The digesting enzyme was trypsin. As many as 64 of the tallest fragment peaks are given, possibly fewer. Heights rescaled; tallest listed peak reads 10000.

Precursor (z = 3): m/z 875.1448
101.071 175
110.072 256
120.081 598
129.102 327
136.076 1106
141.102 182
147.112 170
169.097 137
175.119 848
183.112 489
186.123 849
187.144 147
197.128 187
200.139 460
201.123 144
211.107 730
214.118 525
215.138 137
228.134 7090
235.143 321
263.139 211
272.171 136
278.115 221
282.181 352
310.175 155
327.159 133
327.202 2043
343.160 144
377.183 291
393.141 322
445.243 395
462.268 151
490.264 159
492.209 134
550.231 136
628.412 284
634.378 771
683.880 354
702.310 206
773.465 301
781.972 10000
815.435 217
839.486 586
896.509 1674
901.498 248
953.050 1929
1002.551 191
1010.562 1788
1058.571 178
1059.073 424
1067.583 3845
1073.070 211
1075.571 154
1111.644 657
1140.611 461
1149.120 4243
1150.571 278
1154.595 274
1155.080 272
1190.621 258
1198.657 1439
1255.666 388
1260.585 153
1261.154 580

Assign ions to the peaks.
* 175.12 = y1
* 628.41 = y5
* 901.50 = y8
* 1111.64 = y10
* 634.38 = y11++
* 781.97 = y14++
* 839.49 = y15++
* 896.51 = y16++
* 953.05 = y17++
* 1010.56 = y18++
* 1067.58 = y19++
* 1149.12 = y20++
* 1198.66 = y21++
* 1255.67 = y22++
* 228.13 = b2
* 327.20 = b3
* 490.26 = b4
* 773.47 = y14-NH3++
* 1058.57 = y19-H2O++
* 1059.07 = y19-NH3++
* 1140.61 = y20-NH3++
* 211.11 = b2-NH3
* 310.18 = b3-NH3
* 702.31 = b6-NH3
* 200.14 = a2
* 462.27 = a4
* 186.12 = internal NV-CO
* 197.13 = internal PV
* 214.12 = internal NV
* 235.14 = internal VY-CO
* 263.14 = internal VY
* 278.12 = internal YN
* 343.16 = internal NDL
* 377.18 = internal NVY
* 393.14 = internal YND
* 492.21 = internal VYND
* 136.08 = imm(Y)

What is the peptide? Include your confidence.
INVYNDLNDPVVRPLGSENLLLR
Est. probability: 0.99

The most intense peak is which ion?
m/z 781.972 is due to y14++, that is, the last 14 residues (PVVRPLGSENLLLR), charge 2+.

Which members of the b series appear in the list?
b2, b3 and b4.

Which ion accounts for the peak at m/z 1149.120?
m/z: 1149.120 | Ion: y20++ | Description: the last 20 residues (YNDLNDPVVRPLGSENLLLR), charge 2+